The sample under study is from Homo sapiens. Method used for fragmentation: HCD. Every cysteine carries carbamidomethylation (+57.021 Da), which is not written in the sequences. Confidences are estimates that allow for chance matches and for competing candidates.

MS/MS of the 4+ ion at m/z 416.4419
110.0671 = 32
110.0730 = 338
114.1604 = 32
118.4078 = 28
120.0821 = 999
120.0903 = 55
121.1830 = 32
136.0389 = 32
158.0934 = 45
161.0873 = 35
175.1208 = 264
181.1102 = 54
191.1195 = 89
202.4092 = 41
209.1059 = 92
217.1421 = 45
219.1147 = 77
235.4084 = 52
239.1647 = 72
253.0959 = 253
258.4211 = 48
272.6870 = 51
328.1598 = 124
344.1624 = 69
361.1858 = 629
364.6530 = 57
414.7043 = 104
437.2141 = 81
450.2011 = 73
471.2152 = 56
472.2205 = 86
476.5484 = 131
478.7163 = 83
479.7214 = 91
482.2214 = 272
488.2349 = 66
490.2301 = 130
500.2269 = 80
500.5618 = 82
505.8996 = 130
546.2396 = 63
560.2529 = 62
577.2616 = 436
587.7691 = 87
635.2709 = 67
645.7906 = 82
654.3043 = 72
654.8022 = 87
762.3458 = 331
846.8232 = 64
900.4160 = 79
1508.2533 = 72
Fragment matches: {"y1": 175.1208, "y3": 361.1858, "y4": 490.2301, "y5": 577.2616, "y7": 762.3458, "y8^2": 450.2011, "y9^2": 478.7163, "y13^3": 482.2214, "y14^3": 505.8996, "b2": 219.1147, "b9^2": 479.7214, "y1-NH3": 158.0934, "y3-NH3": 344.1624, "y4-H2O": 472.2205, "y11-H2O^2": 587.7691, "a2": 191.1195, "AH-CO internal": 181.1102, "AH internal": 209.1059, "HD internal": 253.0959, "immonium H": 110.0730, "immonium F": 120.0821}
Best candidate: FAHDHVGHGQSEGER 99%
Monoisotopic mass: 1661.7295 Da
Error: +5.4 ppm
Explained intensity: 70%
Bonds covered: 10 of 14
From protein: Monoglyceride lipase (MGLL, Q99685)
Protein's organism: Homo sapiens
Measured neutral mass: 1661.738 Da